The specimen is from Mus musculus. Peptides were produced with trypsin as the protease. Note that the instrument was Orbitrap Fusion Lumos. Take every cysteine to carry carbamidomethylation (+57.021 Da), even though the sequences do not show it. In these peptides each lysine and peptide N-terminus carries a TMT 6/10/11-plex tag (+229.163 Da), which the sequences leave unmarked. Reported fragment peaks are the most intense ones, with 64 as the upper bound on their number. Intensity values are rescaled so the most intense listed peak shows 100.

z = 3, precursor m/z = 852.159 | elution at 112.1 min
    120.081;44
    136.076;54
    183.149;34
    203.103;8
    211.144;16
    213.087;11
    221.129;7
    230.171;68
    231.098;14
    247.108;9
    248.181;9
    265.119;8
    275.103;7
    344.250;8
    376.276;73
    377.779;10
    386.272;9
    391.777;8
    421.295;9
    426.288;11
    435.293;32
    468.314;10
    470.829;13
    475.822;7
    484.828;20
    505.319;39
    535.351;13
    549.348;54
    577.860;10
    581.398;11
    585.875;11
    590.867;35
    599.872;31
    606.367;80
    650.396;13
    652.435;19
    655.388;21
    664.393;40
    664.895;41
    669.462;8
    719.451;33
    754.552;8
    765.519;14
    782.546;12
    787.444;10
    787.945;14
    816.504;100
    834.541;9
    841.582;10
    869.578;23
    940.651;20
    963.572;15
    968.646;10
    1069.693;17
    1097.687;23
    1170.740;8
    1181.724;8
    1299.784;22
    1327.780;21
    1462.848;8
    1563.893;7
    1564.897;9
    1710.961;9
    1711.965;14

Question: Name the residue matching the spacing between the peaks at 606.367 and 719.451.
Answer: Delta = 113.084; match: leucine or isoleucine (L/I) (residue mass 113.084).

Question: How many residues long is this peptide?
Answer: 18 amino acid residues.

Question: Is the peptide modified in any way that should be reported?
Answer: No, none.

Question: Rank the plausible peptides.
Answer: RVLALSVETEYTFPLTEK
Match confidence: 0.99

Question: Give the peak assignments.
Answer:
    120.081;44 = Imm-F
    136.076;54 = Imm-Y
    183.149;34 = internal-PL-28
    203.103;8 = internal-ET-28
    211.144;16 = internal-PL
    213.087;11 = internal-ET-18
    221.129;7 = unknown
    230.171;68 = cleaved tag
    231.098;14 = internal-ET
    247.108;9 = internal-YT-18
    248.181;9 = unknown
    265.119;8 = internal-YT
    275.103;7 = unknown
    344.250;8 = unknown
    376.276;73 = y1
    377.779;10 = unknown
    386.272;9 = b1
    391.777;8 = b5(2+)
    421.295;9 = unknown
    426.288;11 = b6-18(2+)
    435.293;32 = b6(2+)
    468.314;10 = b2-17
    470.829;13 = unknown
    475.822;7 = b7-18(2+)
    484.828;20 = b7(2+)
    505.319;39 = y2
    535.351;13 = unknown
    549.348;54 = b8(2+)
    577.860;10 = unknown
    581.398;11 = b3-17
    585.875;11 = unknown
    590.867;35 = b9-18(2+)
    599.872;31 = b9(2+)
    606.367;80 = y3
    650.396;13 = unknown
    652.435;19 = b4-17
    655.388;21 = b10-18(2+)
    664.393;40 = b10(2+)
    664.895;41 = b10(2+) 13C
    669.462;8 = b4
    719.451;33 = y4
    754.552;8 = a5
    765.519;14 = b5-17
    782.546;12 = b5
    787.444;10 = b12-18(2+)
    787.945;14 = b12-18(2+) 13C
    816.504;100 = y5
    834.541;9 = unknown
    841.582;10 = a6
    869.578;23 = b6
    940.651;20 = a7
    963.572;15 = y6
    968.646;10 = b7
    1069.693;17 = a8
    1097.687;23 = b8
    1170.740;8 = unknown
    1181.724;8 = unknown
    1299.784;22 = a10
    1327.780;21 = b10
    1462.848;8 = unknown
    1563.893;7 = unknown
    1564.897;9 = unknown
    1710.961;9 = unknown
    1711.965;14 = unknown

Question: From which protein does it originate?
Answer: Large ribosomal subunit protein uL10 (Rplp0, P14869), residues 247 to 264.